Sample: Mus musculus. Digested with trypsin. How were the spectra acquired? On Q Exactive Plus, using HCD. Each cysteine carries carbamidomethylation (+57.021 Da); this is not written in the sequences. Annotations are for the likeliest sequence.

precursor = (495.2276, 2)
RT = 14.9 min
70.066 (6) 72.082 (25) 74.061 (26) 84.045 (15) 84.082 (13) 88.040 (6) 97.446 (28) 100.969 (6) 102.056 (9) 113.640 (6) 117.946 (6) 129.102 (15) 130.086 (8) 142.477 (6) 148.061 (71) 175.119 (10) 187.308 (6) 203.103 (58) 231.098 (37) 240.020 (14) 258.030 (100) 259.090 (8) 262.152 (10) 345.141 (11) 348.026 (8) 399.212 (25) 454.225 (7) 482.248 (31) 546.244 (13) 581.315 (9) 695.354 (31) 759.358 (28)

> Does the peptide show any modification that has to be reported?
Yes. What should be reported: oxidation on M5.

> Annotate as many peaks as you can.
{"Imm-V": 72.082, "a1": 74.061, "Imm-E-H2O": 84.045, "Imm-E": 102.056, "y1": 175.119, "a2": 203.103, "b2": 231.098, "y2": 262.152, "b3": 345.141, "y3": 399.212, "y4-CH4SO": 482.248, "y4": 546.244, "y5-CH4SO": 581.315, "y6-CH4SO": 695.354, "y6": 759.358}

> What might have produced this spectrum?
TENVM(+15.99)HSR (confident)

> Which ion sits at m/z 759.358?
For m/z 759.358, the assignment is y6: the last 6 residues (NVMHSR), charge 1+.

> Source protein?
G protein-regulated inducer of neurite outgrowth 1 (Gprin1, Q3UNH4), residues 206 to 213.